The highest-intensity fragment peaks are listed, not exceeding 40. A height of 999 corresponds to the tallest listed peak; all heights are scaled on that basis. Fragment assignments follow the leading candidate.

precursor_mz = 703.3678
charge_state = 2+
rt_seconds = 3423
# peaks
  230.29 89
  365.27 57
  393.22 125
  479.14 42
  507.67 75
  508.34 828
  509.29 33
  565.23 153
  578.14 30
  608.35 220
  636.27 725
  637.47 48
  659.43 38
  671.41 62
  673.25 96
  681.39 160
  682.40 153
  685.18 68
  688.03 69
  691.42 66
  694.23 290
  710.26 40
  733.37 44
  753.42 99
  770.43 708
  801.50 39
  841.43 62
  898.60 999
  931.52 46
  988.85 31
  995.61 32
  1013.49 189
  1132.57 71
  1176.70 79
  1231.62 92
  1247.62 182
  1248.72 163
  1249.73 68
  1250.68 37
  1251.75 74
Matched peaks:
* 673.25 = y7+
* 770.43 = y8+
* 841.43 = y9+
* 898.60 = y10+
* 1013.49 = y11+
* 393.22 = b1+
* 508.34 = b2+
* 565.23 = b3+
* 636.27 = b4+
* 733.37 = b5+
* 931.52 = b7+
* 1132.57 = b10+
* 1231.62 = b11+
* 753.42 = y8-NH3+
* 995.61 = y11-H2O+
* 365.27 = a1+
* 608.35 = a4+
* 694.23 = parent-H2O++
* 509.29 = b2+ isotope
* 637.47 = b4+ isotope
Peptide call: [TMT6plex]-YDGAPPTGGSVR - very strong, 99%
Mods: a TMT 6/10/11-plex tag on the N-terminus
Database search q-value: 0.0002
Order not fixed by the main ion series: P6-T7, G8-S10

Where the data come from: Sample species: Paratrimastix pyriformis. Recorded for this sample: material: cells; tmt channels: differential centrifugation subcellular fractions (LOPIT). Protease for the digest: trypsin. The mass spectrometer used was Orbitrap Fusion, with CID as the fragmentation method. Fragments were measured at unit resolution, so match them within 0.5 m/z.